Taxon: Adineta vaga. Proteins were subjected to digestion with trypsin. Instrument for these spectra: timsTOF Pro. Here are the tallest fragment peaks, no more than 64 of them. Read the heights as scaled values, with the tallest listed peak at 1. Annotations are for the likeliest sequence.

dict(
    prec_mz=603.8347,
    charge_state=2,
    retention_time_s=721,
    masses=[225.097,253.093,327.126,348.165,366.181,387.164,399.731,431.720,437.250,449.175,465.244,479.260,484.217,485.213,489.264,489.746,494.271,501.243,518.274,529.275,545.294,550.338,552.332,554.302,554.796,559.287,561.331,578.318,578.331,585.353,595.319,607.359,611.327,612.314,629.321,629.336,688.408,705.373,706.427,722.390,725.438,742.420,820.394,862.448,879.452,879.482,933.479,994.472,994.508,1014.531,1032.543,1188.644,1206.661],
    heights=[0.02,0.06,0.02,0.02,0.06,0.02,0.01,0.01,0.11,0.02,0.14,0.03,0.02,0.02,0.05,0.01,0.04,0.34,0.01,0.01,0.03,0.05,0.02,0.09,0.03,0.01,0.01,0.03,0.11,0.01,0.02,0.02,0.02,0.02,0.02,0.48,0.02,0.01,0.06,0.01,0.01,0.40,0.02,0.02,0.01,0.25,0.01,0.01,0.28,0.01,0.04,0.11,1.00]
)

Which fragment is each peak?
225.097 -> internal-DH-CO | 253.093 -> internal-DH | 366.181 -> internal-IDH | 387.164 -> y3-NH3 | 437.250 -> a4 | 465.244 -> b4 | 479.260 -> internal-IDHL | 484.217 -> y4-NH3 | 494.271 -> internal-DHLK | 501.243 -> y4 | 545.294 -> y9-H2O++ | 550.338 -> a5 | 554.302 -> y9++ | 578.331 -> b5 | 595.319 -> parent-NH3++ | 611.327 -> y5-H2O | 612.314 -> y5-NH3 | 629.336 -> y5 | 688.408 -> b6-H2O | 706.427 -> b6 | 742.420 -> y6 | 862.448 -> y7-NH3 | 879.482 -> y7 | 994.508 -> y8 | 1014.531 -> b9-H2O | 1032.543 -> b9 | 1206.661 -> parent

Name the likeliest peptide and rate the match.
#1 VIDHLKPNDR (0.99)

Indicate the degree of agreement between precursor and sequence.
A theoretical m/z of 603.8331 puts the error at +2.6 ppm.

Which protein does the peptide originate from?
Uncharacterized protein (EDS130_LOCUS13737, A0A814F564, Adineta ricciae), residues 311 to 320 (not unique: other genes encoding it, 1).

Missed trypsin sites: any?
Zero.

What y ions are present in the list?
y4, y5, y6, y7, y8 and y9.